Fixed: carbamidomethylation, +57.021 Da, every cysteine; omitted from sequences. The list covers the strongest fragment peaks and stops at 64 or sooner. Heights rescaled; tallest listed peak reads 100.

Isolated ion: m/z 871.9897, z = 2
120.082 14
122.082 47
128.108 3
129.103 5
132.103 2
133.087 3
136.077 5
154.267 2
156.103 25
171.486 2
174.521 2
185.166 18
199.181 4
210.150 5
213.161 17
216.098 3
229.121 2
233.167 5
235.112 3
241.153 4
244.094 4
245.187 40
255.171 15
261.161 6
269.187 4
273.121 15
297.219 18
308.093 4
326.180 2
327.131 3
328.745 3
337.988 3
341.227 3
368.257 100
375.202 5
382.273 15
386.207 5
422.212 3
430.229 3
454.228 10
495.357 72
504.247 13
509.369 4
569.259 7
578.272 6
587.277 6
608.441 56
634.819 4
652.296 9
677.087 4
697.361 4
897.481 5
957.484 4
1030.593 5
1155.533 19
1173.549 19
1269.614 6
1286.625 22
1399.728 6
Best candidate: LFNEPLDQDTLLVLL, 99%
Mods: none
Chemical formula: C81H131N17O25
Calculated monoisotopic mass: 1741.9502 Da
Precursor mass error: +8.4 ppm
Matched intensity: 24%
Bond coverage: 9 of 14
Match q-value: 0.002
Protein: Putative serine proteinase inhibitor (A0A4D5RGN0)
Protein's organism: Ixodes scapularis
Observed mass: 1741.965 Da
Specificity: one end was not made by the enzyme
Residues whose order the peaks leave open: L1-F2, P5-Q8, D9-T10
Peak annotations:
120.082 14 immonium F
122.082 47 ?
128.108 3 ?
129.103 5 ?
132.103 2 y1+
133.087 3 ?
136.077 5 ?
154.267 2 ?
156.103 25 ?
171.486 2 ?
174.521 2 ?
185.166 18 ?
199.181 4 ?
210.150 5 ?
213.161 17 ?
216.098 3 ?
229.121 2 ?
233.167 5 a2+
235.112 3 ?
241.153 4 ?
244.094 4 ?
245.187 40 y2+
255.171 15 ?
261.161 6 b2+
269.187 4 ?
273.121 15 ?
297.219 18 ?
308.093 4 ?
326.180 2 ?
327.131 3 ?
328.745 3 ?
337.988 3 ?
341.227 3 ?
368.257 100 ?
375.202 5 b3+
382.273 15 ?
386.207 5 ?
422.212 3 ?
430.229 3 ?
454.228 10 ?
495.357 72 ?
504.247 13 b4+
509.369 4 ?
569.259 7 internal PLDQD
578.272 6 ?
587.277 6 ?
608.441 56 ?
634.819 4 ?
652.296 9 ?
677.087 4 ?
697.361 4 b6-NH3+
897.481 5 ?
957.484 4 b8+
1030.593 5 ?
1155.533 19 b10-H2O+
1173.549 19 b10+
1269.614 6 b11-NH3+
1286.625 22 b11+
1399.728 6 b12+

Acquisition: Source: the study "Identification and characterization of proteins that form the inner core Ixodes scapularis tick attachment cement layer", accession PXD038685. Species in the dataset: Ixodes scapularis and Oryctolagus cuniculus. Sample details: extract: urea protein extract, trypsin digest. Proteolysis was carried out with trypsin. Which instrument? Q Exactive HF.